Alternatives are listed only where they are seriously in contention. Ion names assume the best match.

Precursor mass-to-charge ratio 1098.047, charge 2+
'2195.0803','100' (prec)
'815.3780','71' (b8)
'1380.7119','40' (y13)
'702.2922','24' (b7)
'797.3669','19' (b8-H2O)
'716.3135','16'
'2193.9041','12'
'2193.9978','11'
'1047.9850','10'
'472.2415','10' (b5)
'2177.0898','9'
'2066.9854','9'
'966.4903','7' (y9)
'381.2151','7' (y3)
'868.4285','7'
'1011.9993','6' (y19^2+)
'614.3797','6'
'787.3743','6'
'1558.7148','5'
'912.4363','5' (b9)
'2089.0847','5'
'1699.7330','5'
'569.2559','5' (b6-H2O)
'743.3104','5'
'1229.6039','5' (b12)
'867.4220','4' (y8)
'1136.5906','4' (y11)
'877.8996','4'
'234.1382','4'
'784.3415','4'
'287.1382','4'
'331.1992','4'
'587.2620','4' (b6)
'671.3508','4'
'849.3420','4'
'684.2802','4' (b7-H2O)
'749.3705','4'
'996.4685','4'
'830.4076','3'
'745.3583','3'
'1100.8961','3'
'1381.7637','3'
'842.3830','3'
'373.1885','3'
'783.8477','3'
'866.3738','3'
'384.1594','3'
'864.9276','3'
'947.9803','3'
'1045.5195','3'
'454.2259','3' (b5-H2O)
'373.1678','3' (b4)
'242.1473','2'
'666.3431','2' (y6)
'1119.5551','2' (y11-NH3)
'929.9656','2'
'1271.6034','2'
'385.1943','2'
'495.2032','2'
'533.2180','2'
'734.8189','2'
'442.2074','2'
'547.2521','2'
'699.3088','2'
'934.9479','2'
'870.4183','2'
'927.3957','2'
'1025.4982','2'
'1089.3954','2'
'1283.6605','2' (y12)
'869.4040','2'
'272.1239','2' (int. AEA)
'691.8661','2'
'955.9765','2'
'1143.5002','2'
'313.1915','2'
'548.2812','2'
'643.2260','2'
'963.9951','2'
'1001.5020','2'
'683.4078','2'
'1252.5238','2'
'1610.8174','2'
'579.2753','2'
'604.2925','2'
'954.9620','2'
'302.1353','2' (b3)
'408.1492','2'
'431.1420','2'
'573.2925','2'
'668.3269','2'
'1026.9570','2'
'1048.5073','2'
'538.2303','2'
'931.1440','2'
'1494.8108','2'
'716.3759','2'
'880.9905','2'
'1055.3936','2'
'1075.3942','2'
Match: TAEAVDDIPFGIVSNDAVFSK [0.99]
Chemical formula: C98H151N23O34; Calculated monoisotopic mass: 2194.0794 Da; Explained intensity: 56%; Bond coverage: 13 of 20; Order taken from the database: T1-A2, G11-I12, S14-N15, D16-V18, F19-K21

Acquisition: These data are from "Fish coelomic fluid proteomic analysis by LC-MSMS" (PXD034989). Peptides were produced with trypsin as the protease. The instrument in this experiment was timsTOF Pro.